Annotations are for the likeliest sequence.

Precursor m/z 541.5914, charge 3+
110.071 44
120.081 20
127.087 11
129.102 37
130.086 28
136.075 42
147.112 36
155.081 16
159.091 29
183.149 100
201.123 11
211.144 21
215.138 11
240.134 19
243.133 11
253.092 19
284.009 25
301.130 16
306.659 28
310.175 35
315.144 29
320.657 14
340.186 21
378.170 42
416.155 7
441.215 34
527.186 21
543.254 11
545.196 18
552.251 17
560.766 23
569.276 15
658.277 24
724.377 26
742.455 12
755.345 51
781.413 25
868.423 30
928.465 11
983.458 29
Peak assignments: 147.112 [y1 +K]; 310.175 [y2 +Y]; 441.215 [y3 +M]; 569.276 [y4 +Q]; 983.458 [y7 +DIW]; 560.766 [y8^2 +H]; 211.144 [b2 +PI]; 340.186 [b3 +E]; 320.657 [b5^2 +YH]; 755.345 [b6 +D]; 378.170 [b6^2]; 868.423 [b7 +I]; 129.102 [y1-H2O]; 130.086 [y1-NH3]; 552.251 [y4-NH3]; 183.149 [a2]; 215.138 [IE-CO internal]; 243.133 [IE internal]; 253.092 [HD internal]; 301.130 [YH internal]; 315.144 [WQ internal]; 416.155 [YHD internal]; 543.254 [IEYH internal]; 545.196 [EYHD internal]; 110.071 [imm(H)]; 136.075 [imm(Y)]; 159.091 [imm(W)]
First choice: PIEYHDIWQMYK
Assignment confidence: 0.99
Runners-up: none in contention
Molecular formula: C77H107N17O20S | Intensity explained: 75% | Source protein: Ribonucleoside-diphosphate reductase subunit M2 (RRM2, P31350) | Protein's organism: Homo sapiens | Measured neutral mass: 1621.752 Da

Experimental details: The sample analysed here came from Homo sapiens. Peptide fragmentation: HCD.